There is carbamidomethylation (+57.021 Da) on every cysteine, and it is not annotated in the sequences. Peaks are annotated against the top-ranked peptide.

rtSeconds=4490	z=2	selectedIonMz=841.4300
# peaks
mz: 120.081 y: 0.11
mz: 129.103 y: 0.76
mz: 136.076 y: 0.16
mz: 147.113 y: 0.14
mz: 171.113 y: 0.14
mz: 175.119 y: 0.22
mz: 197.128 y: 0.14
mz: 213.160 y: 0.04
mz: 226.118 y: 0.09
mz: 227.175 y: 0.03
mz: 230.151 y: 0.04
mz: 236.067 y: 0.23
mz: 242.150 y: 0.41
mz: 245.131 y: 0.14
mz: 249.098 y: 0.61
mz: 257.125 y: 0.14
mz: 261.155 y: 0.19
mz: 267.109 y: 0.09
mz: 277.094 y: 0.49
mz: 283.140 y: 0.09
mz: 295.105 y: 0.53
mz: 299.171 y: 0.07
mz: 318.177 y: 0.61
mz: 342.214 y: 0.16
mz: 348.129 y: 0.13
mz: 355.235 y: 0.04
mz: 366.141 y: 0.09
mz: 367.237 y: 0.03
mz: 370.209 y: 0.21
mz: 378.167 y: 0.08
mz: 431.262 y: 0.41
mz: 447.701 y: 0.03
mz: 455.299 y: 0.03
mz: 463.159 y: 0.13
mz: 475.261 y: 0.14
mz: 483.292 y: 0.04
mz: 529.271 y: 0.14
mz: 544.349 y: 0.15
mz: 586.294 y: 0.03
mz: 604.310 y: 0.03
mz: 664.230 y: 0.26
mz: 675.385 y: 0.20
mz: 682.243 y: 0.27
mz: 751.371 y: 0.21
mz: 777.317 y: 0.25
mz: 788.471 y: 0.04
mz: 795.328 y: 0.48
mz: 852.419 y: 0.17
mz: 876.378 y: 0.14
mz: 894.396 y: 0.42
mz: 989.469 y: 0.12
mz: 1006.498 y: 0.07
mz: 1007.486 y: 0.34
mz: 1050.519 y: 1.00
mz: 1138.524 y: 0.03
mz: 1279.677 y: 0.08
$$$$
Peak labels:
- y1-H2O, 129.103
- y3, 318.177
- b2, 295.105
- b2-H2O, 277.094
- b7, 795.328
- b8, 894.396
- y4, 431.262
- b9, 1007.486
- b6, 682.243
- b6-H2O, 664.230
- b7-H2O, 777.317
- y6, 675.385
- y2, 261.155
- y5, 544.349
- y1, 147.113
- int IM, 245.131
- b8-H2O, 876.378
- int IG, 171.113
- b4-H2O, 463.159
- b3-H2O, 348.129
- b9-H2O, 989.469
- b3, 366.141
- a2, 267.109
- y7, 788.471
- int IV, 213.160
- b8++, 447.701
- int LI, 227.175
- b10, 1138.524
Hits:
1. (ac)-DHADSNIVIMLIGNK (moderate, 65%)
Precursor neutral mass: 1680.845 Da

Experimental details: The sample was sourced from Arabidopsis thaliana. Conditions of this sample: strain: Col-0; material: roots; treatment: naphthyl acetic acid; dose: 5 µM; time: 3 days after treatment (17 days growth); medium: 0.3x Murashige and Skoog, 1% sucrose, liquid; extract: anti-GFP co-immunoprecipitation of crosslinked microsomes. The sample was digested using trypsin. Spectra from Q Exactive.